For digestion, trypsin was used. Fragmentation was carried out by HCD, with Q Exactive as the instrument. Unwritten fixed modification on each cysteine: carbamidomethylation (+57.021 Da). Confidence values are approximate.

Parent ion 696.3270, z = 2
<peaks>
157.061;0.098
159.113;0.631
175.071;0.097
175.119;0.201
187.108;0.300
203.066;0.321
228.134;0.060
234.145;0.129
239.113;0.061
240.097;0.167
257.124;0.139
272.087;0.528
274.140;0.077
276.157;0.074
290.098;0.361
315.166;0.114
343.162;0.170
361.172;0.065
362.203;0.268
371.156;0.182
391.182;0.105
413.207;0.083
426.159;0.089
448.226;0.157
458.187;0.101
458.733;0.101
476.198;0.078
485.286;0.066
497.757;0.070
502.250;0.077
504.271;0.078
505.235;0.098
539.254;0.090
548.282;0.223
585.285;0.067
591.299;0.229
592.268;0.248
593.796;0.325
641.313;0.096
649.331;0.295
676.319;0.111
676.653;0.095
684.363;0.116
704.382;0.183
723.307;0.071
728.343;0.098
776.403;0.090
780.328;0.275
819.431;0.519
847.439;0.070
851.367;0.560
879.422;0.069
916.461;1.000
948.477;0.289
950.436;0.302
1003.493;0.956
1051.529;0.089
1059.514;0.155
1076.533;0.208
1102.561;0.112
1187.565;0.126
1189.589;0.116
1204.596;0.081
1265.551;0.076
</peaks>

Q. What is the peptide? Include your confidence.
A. SDSVSPDISIDEK, 90%

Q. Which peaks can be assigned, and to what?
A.
y8	916.461
y9	1003.493
b3-H2O	272.087
b3	290.098
b2	203.066
y5	591.299
y6	704.382
b4-H2O	371.156
y11	1189.589
y10	1102.561
y3	391.182
b5-H2O	458.187
y8++	458.733
a2	175.071
int PDISID	641.313
b5	476.198
y4	504.271
int SVS	274.140
y9++	502.250
y2	276.157
Another precursor seems to contribute: SVQQEGLTWGASK/2 at m/z 695.85, with b2 187.108, y2 234.145, b3 315.166, y4 362.203, y5 548.282, y6 649.331, y8 819.431, y9 948.477, y10 1076.533, y11 1204.596